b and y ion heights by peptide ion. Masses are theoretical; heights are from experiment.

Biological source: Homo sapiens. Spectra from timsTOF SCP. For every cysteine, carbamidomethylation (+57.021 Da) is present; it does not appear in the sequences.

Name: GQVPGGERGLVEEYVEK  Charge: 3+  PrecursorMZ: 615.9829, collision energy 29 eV
276.1554  375 y_2
285.1557  621 b_3
538.2872  444 y_4
611.3273  551 y_10^2
732.8701  431 y_13^2
736.3624  519 b_14^2
781.3951  1000 b_8
781.3965  560 y_14^2
796.3723  347 y_6
830.9307  810 y_15^2
838.4166  431 b_9
850.4179  343 b_16^2

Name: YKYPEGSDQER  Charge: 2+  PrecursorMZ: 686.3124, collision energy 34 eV
292.1656  785 b_2
304.1616  230 y_2
432.2201  365 y_3
455.2289  1000 b_3
547.2471  178 y_4
552.2817  227 b_4
634.2791  271 y_5
681.3243  193 b_5
691.3005  290 y_6
820.3431  178 y_7
917.3959  421 y_8
1080.4592  352 y_9
1197.5059  386 b_10

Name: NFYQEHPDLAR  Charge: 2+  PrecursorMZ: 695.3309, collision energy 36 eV
246.1561  38 y_2
262.1186  176 b_2
359.2401  253 y_3
425.1819  204 b_3
474.2671  114 y_4
553.2405  125 b_4
571.3198  1000 y_5
682.2831  103 b_5
708.3787  730 y_6
819.3420  247 b_6
837.4213  241 y_7
916.3948  8 b_7
965.4799  177 y_8
1031.4218  66 b_8
1128.5432  160 y_9
1215.5430  40 b_10

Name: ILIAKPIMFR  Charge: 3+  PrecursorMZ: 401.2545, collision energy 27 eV
227.1754  348 b_2
332.1860  519 y_5^2
396.2335  378 y_6^2
453.2278  263 y_3
566.3119  319 y_4
663.3647  1000 y_5
791.4597  311 y_6
862.4968  252 y_7
975.5808  185 y_8

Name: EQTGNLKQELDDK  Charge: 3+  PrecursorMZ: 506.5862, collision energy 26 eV
262.1397  1000 y_2
359.1561  152 b_3
374.1796  458 y_6^2
377.1667  534 y_3
386.2034  462 b_7^2
438.2271  569 y_7^2
490.2508  368 y_4
494.7691  579 y_8^2
551.7906  924 y_9^2
580.3013  422 y_10^2
619.2933  448 y_5
630.8251  435 y_11^2
747.3519  112 y_6
771.3995  399 b_7
875.4469  318 y_7
899.4581  350 b_8
988.5309  480 y_8

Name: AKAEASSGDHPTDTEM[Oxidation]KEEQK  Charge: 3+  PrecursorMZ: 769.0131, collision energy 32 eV
404.2140  542 y_3
471.2562  660 b_5
533.2566  465 y_4
676.3059  1000 y_11^2
953.4102  542 y_17^2
1053.4501  493 y_19^2
1267.5549  278 b_13

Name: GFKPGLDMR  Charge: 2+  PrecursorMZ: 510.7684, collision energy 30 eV
306.1594  410 y_2
421.1864  167 y_3
430.2449  97 b_4
487.2664  100 b_5
534.2704  89 y_4
591.2919  153 y_5
600.3504  143 b_6
688.3447  1000 y_6
715.3774  107 b_7
816.4396  73 y_7
846.4178  112 b_8
963.5081  118 y_8

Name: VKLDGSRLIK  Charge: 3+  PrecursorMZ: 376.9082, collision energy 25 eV
337.2214  896 y_6^2
373.2809  752 y_3
394.7349  968 y_7^2
451.2769  704 y_8^2
513.3031  264 b_5
515.3244  664 y_9^2
529.3820  648 y_4
673.4355  1000 y_6
756.4363  496 b_7
788.4625  920 y_7
901.5466  440 y_8

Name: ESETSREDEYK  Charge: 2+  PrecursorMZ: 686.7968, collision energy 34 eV
310.1761  964 y_2
439.2187  1000 y_3
683.2883  482 y_5
819.3479  525 b_7
926.4214  652 y_7
934.3748  624 b_8
1063.4175  482 b_9
1226.4807  319 b_10

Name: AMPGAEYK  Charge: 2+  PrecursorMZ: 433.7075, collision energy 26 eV
310.1761  711 y_2
439.2187  386 y_3
510.2558  552 y_4
567.2773  1000 y_5
664.3301  840 y_6

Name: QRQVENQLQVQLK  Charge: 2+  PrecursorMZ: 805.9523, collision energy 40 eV
260.1969  293 y_2
285.1670  458 b_2
388.2554  1000 y_3
487.3239  497 y_4
512.2939  625 b_4
728.4665  326 y_6
883.4380  276 b_7
1124.5807  215 b_9
1223.6492  309 b_10

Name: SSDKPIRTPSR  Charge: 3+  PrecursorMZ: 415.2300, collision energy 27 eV
290.0983  222 b_3
308.6799  213 y_5^2
359.2037  224 y_3
365.2219  209 y_6^2
413.7483  438 y_7^2
460.2514  168 y_4
477.7958  330 y_8^2
535.2855  222 b_10^2
535.3093  1000 y_9^2
578.8253  474 y_10^2
616.3525  73 y_5
729.4366  80 y_6
784.4312  99 b_7
826.4894  136 y_7

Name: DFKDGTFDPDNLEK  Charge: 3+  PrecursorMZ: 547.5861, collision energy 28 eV
358.1847  553 y_6^2
391.1976  528 b_3
415.6982  335 y_7^2
503.2824  727 y_4
506.2245  565 b_4
563.2460  366 b_5
568.2669  640 y_10^2
618.3093  416 y_5
664.2937  528 b_6
683.3015  702 b_12^2
689.8279  851 y_12^2
715.3621  1000 y_6
811.3621  460 b_7
830.3890  261 y_7
977.4575  230 y_8

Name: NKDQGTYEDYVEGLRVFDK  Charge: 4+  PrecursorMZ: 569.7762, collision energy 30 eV
262.1397  608 y_2
358.1721  260 b_3
409.2082  318 y_3
417.7452  554 y_7^2
482.2665  399 y_8^2
486.2307  311 b_4
508.2766  260 y_4
526.2200  328 b_9^2
531.8007  574 y_9^2
543.2521  388 b_5
613.3324  699 y_10^2
644.2998  230 b_6
664.3777  277 y_5
670.8459  1000 y_11^2
735.3672  395 y_12^2
777.4617  196 y_6
807.3632  250 b_7
816.8989  432 y_13^2
834.4832  618 y_7
936.4058  34 b_8
963.5258  328 y_8
1051.4327  294 b_9
1062.5942  706 y_9
1225.6576  260 y_10